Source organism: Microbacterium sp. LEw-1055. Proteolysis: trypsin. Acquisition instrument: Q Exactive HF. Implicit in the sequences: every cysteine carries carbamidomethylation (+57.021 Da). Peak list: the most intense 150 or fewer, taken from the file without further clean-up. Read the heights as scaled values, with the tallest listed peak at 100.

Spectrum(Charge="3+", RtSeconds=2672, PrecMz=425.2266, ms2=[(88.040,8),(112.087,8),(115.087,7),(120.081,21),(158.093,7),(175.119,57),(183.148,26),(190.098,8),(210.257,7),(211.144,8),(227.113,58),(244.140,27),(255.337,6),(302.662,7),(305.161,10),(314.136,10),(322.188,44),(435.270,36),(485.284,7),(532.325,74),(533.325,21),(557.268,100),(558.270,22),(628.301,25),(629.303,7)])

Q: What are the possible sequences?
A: SRPTDANPLFR
Conf.: 99%

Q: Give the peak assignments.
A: 88.04 imm D; 112.09 imm R-NH3; 120.08 imm F; 158.09 y1-NH3; 175.12 y1; 183.15 int. PL-CO; 211.14 int. PL; 227.11 b2-NH3; 244.14 b2; 305.16 y2-NH3; 314.14 int. PTD; 322.19 y2; 435.27 y3; 532.33 y4; 533.33 y4 M+1; 557.27 b5; 558.27 b5 M+1; 628.30 b6; 629.30 b6 M+1

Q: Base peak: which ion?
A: The m/z 557.268 peak is b5, meaning the first 5 residues (SRPTD), charge 1+.

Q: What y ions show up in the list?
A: y1, y2, y3 and y4.